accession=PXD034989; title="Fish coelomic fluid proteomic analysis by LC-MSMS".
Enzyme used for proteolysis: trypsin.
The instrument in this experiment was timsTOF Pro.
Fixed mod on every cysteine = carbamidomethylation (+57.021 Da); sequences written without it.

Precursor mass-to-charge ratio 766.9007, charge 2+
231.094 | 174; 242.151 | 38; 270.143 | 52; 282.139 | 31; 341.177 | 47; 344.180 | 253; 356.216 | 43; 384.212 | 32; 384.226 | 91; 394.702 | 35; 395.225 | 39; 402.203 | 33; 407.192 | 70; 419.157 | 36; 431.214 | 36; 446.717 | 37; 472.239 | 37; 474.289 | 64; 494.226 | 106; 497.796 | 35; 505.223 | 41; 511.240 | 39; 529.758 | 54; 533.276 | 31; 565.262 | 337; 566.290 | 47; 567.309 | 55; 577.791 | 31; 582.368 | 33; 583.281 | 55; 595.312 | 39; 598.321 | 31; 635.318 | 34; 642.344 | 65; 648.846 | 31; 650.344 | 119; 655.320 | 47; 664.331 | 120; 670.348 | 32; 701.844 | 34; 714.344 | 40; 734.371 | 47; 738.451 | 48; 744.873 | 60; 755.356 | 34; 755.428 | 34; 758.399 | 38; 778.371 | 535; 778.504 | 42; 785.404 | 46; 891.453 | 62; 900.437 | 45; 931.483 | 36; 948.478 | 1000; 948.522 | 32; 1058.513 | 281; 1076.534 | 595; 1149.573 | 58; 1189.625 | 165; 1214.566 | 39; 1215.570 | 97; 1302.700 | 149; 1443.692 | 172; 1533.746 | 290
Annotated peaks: y3 (407.192) | y4 (494.226) | y5 (565.262) | y6 (664.331) | y7 (778.371) | y8 (891.453) | y9 (948.478) | y10 (1076.534) | y11 (1189.625) | y11^2 (595.312) | y12 (1302.700) | b2 (231.094) | b3 (344.180) | b6 (642.344) | b7 (755.428) | y10-H2O (1058.513) | y10-H2O^2 (529.758) | b5-H2O (567.309) | int. LQ (242.151) | int. ELL (356.216) | int. ASME (419.157)
Call: TELLQGINVASMEK
Posterior probability: 99%
Lower-ranked matches: none
Molecular formula: C65H113N17O23S
Calculated mass: 1531.7916 Da
Cleavages seen: 10 of 13
Measured neutral mass: 1531.787 Da
Order not shown by the fragments: T1-E2, M12-K14